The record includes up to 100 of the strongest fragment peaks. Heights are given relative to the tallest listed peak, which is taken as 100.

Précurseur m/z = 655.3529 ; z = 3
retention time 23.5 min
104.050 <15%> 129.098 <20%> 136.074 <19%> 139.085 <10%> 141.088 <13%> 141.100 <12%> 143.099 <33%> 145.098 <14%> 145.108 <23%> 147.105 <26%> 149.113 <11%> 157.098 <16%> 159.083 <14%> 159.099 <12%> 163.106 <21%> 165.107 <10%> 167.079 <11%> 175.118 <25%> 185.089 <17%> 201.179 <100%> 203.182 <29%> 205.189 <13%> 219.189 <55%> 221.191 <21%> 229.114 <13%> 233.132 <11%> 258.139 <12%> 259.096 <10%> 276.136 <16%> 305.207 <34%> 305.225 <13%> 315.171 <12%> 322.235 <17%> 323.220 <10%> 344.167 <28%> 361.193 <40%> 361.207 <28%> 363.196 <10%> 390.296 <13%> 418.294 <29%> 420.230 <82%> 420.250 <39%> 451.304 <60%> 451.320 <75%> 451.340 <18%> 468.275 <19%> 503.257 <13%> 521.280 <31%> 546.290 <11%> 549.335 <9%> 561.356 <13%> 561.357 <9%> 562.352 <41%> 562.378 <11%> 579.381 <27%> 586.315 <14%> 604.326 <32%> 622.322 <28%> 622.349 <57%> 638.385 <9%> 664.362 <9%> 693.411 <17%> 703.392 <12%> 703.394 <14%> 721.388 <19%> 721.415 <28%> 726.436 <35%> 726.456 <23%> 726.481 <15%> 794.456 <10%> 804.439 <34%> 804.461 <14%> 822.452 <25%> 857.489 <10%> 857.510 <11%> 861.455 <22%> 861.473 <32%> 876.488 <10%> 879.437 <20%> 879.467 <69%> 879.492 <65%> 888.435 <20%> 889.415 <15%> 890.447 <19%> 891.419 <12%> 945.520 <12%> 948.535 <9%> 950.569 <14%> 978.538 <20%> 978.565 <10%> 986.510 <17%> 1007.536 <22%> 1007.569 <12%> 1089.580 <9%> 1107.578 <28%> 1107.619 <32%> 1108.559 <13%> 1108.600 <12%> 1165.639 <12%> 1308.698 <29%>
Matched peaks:
| m/z | ion |
|---|---|
| 451.320 | y(1) +K(itraq8) |
| 579.381 | y(2) +Q |
| 726.436 | y(3) +F |
| 857.489 | y(4) +M |
| 986.510 | y(5) +E |
| 622.349 | y(8)²⁺ +TGV |
| 521.280 | b(2) +(itraq8)-N(deam)T |
| 721.415 | b(4) +TV |
| 822.452 | b(5) +T |
| 879.467 | b(6) +G |
| 978.538 | b(7) +V |
| 1107.578 | b(8) +E |
| 562.352 | y(2)-NH3 |
| 604.326 | b(3)-H2O |
| 703.392 | b(4)-H2O |
| 804.439 | b(5)-H2O |
| 861.455 | b(6)-H2O |
| 1089.580 | b(8)-H2O |
| 693.411 | a(4) |
| 794.456 | a(5) |
| 104.050 | imm M |
Candidate sequences:
  (itraq8)-N(deam)TTVTGVEMFQK(itraq8) [99%]
Chemical formula: C72[13C]14H142N20[15N]2O27S
Error: -9.0 ppm
Bonds covered: 9 of 11
Neutral mass: 1963.037 Da

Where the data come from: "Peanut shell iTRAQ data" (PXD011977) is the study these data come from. Sample species: Arachis hypogaea. Recorded for this sample: run type: fraction series; material: shell; extract: high-pH reversed-phase peptide fraction; itraq channels: mixed treatment conditions. The enzyme used for digestion was trypsin. The instrument in this experiment was TripleTOF 5600.